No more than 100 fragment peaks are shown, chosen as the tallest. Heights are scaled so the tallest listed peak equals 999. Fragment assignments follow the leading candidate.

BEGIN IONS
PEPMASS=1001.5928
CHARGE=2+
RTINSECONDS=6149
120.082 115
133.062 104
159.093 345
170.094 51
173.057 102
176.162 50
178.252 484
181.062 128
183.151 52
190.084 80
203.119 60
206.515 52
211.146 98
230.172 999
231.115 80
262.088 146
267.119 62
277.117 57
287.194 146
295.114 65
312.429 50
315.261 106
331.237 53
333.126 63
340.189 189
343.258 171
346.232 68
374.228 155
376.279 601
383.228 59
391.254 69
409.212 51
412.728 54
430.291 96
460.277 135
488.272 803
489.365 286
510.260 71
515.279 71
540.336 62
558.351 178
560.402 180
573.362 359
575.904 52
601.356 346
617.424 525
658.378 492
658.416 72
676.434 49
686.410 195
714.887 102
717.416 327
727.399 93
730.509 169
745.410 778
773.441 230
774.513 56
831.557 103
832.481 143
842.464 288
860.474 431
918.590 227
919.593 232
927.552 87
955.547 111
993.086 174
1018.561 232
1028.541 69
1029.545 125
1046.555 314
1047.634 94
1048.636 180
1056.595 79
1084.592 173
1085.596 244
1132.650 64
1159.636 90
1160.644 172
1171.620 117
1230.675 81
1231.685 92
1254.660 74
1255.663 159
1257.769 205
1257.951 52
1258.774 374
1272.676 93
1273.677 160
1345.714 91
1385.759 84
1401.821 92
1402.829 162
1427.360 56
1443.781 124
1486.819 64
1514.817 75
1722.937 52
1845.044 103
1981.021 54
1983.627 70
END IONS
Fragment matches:
ion	m/z
tag ion	230.172
b1	287.194
int(PLE)	340.189
a2	346.232
b2	374.228
y1	376.279
a3	460.277
b3	488.272
y2	489.365
y3	560.402
a4	573.362
b4	601.356
y4	617.424
b5	658.378
a6	717.416
b6-H2O	727.399
y5	730.509
b6	745.410
y6	831.557
b7	842.464
y7	918.590
y7 M+1	919.593
a8	927.552
b8	955.547
precursor-NH3^2+	993.086
y8	1047.634
a9	1056.595
b9	1084.592
b10	1171.620
b11-H2O	1254.660
y10	1257.769
b11	1272.676
b12	1385.759
y12	1401.821
Call: [TMT6plex]-GSNLGSPLESTIGALK[TMT6plex] - very high, 99%
Modified residues: a TMT 6/10/11-plex tag on the N-terminus and a TMT 6/10/11-plex tag on K16 | Calculated monoisotopic mass: 2001.1512 Da | Cleavages seen: 15 of 15 | Protein: CoA-substrate-specific enzyme activase (Dhaf_2933, B8FYN3) | Location: 348-363 | Taxon: Desulfitobacterium hafniense | Measured neutral mass: 2001.171 Da | Specificity: one end was not made by the enzyme

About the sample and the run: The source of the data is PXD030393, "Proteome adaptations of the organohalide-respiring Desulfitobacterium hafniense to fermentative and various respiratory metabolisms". Sample: Desulfitobacterium hafniense DCB-2. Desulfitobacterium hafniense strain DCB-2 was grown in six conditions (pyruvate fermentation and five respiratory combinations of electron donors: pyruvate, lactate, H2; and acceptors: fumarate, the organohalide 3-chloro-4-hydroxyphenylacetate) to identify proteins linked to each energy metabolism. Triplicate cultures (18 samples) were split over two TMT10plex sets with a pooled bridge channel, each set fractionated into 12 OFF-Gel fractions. Recorded for this sample: strain: DCB-2; material: cells; extract: OFF-Gel peptide fraction; fraction: 07. The peptides come from proteins digested with trypsin. Instrument: Orbitrap Fusion Lumos; fragmentation: HCD.